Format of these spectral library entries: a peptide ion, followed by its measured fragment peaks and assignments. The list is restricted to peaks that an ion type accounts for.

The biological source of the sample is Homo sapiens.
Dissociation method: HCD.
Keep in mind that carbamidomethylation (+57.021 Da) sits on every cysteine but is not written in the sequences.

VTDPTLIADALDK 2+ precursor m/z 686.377
- 129.103 | 59 y1-H2O+
- 130.087 | 57 y1-NH3+
- 147.113 | 72 y1+
- 173.129 | 296 a2+
- 181.098 | 62 PT-H2O internal
- 183.114 | 95 b2-H2O+
- 199.108 | 59 PT internal
- 201.124 | 271 b2+
- 217.082 | 55 TD internal
- 262.142 | 63 y2+
- 298.141 | 269 b3-H2O+
- 314.136 | 109 TDP internal
- 316.150 | 83 b3+
- 427.221 | 49 DPTL internal
- 446.264 | 225 y4+
- 528.804 | 907 y10++
- 561.291 | 205 y5+
- 609.332 | 52 b6-H2O+
- 627.342 | 68 b6+
- 632.330 | 573 y6+
- 745.411 | 693 y7+
- 858.504 | 338 y8+
- 959.544 | 330 y9+
- 1056.596 | 999 y10+
- 1171.627 | 607 y11+
- 1272.669 | 107 y12+
How sure: 99%

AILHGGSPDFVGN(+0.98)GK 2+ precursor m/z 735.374
- 110.072 | 195 imm H
- 129.103 | 105 y1-H2O+
- 185.128 | 211 b2+
- 204.135 | 549 y2+
- 251.150 | 117 LH internal
- 319.161 | 219 y3+
- 376.184 | 561 y4+
- 475.254 | 123 y5+
- 586.771 | 999 y12++
- 622.318 | 115 y6+
- 643.319 | 519 y13++
- 834.398 | 156 y8+
- 848.427 | 162 b9+
- 1035.479 | 668 y11+
- 1172.526 | 127 y12+
- 1266.594 | 129 b13+
How sure: 99%